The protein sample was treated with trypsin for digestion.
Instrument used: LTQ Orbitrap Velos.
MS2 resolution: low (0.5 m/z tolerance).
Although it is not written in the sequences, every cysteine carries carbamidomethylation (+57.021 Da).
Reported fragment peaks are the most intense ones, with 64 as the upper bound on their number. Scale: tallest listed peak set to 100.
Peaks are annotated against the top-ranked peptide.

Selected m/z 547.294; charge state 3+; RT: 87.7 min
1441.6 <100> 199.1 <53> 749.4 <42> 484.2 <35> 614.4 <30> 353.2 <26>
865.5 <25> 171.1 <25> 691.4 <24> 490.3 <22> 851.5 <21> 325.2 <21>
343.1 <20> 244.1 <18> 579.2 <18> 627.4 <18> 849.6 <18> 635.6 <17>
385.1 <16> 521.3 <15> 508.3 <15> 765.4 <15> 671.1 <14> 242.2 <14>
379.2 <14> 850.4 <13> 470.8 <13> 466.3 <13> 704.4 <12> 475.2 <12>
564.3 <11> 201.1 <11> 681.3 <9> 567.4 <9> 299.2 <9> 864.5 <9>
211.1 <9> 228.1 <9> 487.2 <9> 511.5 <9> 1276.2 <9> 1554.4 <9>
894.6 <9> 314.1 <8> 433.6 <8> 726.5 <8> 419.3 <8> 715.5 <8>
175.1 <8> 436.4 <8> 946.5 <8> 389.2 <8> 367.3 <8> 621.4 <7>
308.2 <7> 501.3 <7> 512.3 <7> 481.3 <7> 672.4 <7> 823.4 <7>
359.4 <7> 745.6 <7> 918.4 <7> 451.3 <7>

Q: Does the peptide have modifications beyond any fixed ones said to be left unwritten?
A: No modification to report.

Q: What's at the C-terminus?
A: R (arginine).

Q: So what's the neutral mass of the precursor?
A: Computed: 1638.860 Da. Method: (m/z − 1.00728) × 3.

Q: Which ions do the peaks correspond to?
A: y1 (175.1); y3 (419.3); y4 (490.3); y5 (627.4); y8 2+ (470.8); y10 2+ (579.2); y11 2+ (635.6); y12 2+ (671.1); y13 (1441.6); y13 3+ (481.3); b2 (199.1); b5 (484.2); b4-H2O (353.2); b5-H2O (466.3); a2 (171.1); a4 (343.1); y5 2+ or y8 3+ (314.1)

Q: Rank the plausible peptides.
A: VVTALTDNAQHAPFR
ID confidence: 0.99

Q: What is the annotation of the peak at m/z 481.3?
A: m/z 481.3 is identified as y13 3+, representing the last 13 residues (TALTDNAQHAPFR), charge 3+.

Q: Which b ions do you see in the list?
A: b2 and b5.